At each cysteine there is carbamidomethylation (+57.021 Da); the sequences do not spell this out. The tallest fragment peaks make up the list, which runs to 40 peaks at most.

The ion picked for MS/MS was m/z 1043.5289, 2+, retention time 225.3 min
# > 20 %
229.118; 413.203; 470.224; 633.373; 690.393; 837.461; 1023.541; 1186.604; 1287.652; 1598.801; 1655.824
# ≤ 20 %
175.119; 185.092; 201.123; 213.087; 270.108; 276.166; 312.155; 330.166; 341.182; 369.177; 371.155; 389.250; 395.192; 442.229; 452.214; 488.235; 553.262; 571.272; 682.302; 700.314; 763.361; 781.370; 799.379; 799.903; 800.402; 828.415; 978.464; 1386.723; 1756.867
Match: VETTGPDVTYWFGPFLTR - 0.90
Calculated mass: 2085.0207 Da
Precursor mass error: +10.8 ppm
Explained intensity: 90%
Bond coverage: 14 of 17
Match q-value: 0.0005
Residues whose order the peaks leave open: V1-E2, P6-D7, P14-F15
Annotation: 1287.652 y(10); 690.393 y(6); 1023.541 y(8); 837.461 y(7); 1186.604 y(9); 1598.801 y(13); 1655.824 y(14); 229.118 b(2); 633.373 y(5); 470.224 b(5)-18; 413.203 b(4)-18; 201.123 a(2); 1386.723 y(11); 312.155 b(3)-18; 276.166 y(2); 330.166 b(3); 800.402 y(13)^2+ iso1; 369.177 int(GPDV); 371.155 int(TGPD); 781.370 b(8)-18; 175.119 y(1); 213.087 int(PD); 185.092 int(PD-28); 799.903 y(13)^2+; 1756.867 y(15); 270.108 int(GPD); 799.379 b(8); 682.302 b(7)-18; 828.415 y(14)^2+; 700.314 b(7); 488.235 b(5); 389.250 y(3)

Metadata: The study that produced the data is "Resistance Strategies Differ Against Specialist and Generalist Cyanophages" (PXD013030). Conditions of this sample: organism: Synechococcus; treatment: cyanophage infection. Peptides were produced with trypsin as the protease. Setup: Q Exactive, HCD.